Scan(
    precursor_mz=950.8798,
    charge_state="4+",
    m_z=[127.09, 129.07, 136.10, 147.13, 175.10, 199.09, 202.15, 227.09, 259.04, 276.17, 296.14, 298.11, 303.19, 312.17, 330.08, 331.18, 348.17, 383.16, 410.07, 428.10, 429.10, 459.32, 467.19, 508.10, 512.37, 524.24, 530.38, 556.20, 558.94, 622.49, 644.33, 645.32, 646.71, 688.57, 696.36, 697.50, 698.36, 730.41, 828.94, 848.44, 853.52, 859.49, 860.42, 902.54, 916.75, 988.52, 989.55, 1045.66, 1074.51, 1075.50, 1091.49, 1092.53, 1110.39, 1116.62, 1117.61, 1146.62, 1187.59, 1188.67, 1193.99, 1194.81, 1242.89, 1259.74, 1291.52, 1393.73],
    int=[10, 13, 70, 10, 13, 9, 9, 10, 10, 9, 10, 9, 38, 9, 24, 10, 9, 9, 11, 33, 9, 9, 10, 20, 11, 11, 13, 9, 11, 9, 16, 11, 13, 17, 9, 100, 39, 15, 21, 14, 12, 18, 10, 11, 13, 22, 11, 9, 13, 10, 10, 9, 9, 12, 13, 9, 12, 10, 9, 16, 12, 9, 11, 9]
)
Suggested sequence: NSTPS(+79.97)EPDS(+79.97)GQGPPAEEEEGEEEAAKEEAEAQGVR
Posterior probability: 45%
Alternative assignments: NST(+79.97)PSEPDS(+79.97)GQGPPAEEEEGEEEAAKEEAEAQGVR (confidence 30%); NST(+79.97)PS(+79.97)EPDSGQGPPAEEEEGEEEAAKEEAEAQGVR (confidence 20%)
The site of the modification is ambiguous.
From protein: Hepatoma-derived growth factor (Hdgf, P51859)
Location: 198-232
Protein's organism: Mus musculus
Interpreted peaks for the leading candidate:
m/z 175.10: y1
m/z 202.15: b2
m/z 303.19: b3
m/z 383.16: b4-NH3
m/z 459.32: y4
m/z 512.37: y5-H2O
m/z 530.38: y5
m/z 558.94: y10^2
m/z 696.36: b6
m/z 697.50: y19^3
m/z 730.41: y7
m/z 828.94: y23^3
m/z 859.49: y8
m/z 860.42: y8 13C
m/z 916.75: y17^2
m/z 988.52: y9
m/z 989.55: y9 13C
m/z 1045.66: y19^2
m/z 1116.62: y10
m/z 1187.59: y11
m/z 1188.67: y11 13C
m/z 1193.99: y22^2
m/z 1242.89: y23^2

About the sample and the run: The sample analysed here came from Mus musculus. Recorded on Orbitrap Fusion Lumos. Low-resolution MS/MS; allow 0.5 m/z on fragment masses.